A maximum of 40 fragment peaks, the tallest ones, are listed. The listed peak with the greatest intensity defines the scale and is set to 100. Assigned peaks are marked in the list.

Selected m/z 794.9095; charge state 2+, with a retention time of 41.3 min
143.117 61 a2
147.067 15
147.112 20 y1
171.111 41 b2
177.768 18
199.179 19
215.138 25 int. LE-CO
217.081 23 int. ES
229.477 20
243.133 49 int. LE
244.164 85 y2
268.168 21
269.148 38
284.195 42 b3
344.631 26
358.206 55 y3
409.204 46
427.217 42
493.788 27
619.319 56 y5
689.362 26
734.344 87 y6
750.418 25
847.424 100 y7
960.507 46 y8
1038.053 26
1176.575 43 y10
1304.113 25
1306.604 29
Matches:
1. GLLESELLDFNNPK 0.99
Modified residues: none; Molecular formula: C71H113N17O24; Precursor mass error: -6.3 ppm; Intensity explained: 64%; Cleavages seen: 10 of 13; Residues whose order the peaks leave open: G1-L2, S5-E6, F10-N11

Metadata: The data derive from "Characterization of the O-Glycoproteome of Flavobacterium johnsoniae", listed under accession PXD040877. Sample origin: Flavobacterium johnsoniae UW101. The sample: strain: UW101; material: soluble fraction; extract: SDS-PAGE gel bands, trypsin digest. Digestion enzyme: trypsin. Note that the instrument was Orbitrap Fusion Lumos.